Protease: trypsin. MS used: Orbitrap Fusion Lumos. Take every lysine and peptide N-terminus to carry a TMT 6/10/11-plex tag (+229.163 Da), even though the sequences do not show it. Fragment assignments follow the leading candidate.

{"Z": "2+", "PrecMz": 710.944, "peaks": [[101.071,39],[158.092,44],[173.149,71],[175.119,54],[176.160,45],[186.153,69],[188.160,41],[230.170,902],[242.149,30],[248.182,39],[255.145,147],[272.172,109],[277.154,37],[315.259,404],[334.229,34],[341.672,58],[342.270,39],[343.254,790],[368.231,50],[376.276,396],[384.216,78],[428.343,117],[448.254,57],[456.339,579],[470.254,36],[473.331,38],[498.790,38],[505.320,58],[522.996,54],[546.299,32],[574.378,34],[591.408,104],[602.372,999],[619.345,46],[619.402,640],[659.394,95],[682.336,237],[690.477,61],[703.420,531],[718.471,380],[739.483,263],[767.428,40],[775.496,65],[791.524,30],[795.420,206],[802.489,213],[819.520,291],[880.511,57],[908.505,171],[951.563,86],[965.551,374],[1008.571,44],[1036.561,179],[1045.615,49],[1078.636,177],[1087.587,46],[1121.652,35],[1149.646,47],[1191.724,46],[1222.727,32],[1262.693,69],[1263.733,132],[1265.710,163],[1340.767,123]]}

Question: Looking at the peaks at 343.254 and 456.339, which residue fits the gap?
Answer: It works out to 113.085, which fits leucine or isoleucine (L/I) (residue mass 113.084).

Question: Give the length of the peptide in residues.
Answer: 8 residues.

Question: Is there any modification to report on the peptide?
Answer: No, nothing to report.

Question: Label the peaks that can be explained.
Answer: 376.276 (y1+) | 505.320 (y2+) | 602.372 (y3+) | 703.420 (y4+) | 802.489 (y5+) | 965.551 (y6+) | 1078.636 (y7+) | 343.254 (b1+) | 456.339 (b2+) | 619.402 (b3+) | 718.471 (b4+) | 819.520 (b5+) | 1045.615 (b7+) | 315.259 (a1+) | 428.343 (a2+) | 591.408 (a3+) | 690.477 (a4+) | 791.524 (a5+) | 277.154 (internal IY) | 230.170 (cleaved tag)

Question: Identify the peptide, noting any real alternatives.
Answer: LIYVTPEK 95%

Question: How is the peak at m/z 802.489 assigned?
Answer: m/z 802.489 = y5+; the last 5 residues (VTPEK), charge 1+.

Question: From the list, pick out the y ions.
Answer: y1, y2, y3, y4, y5, y6 and y7.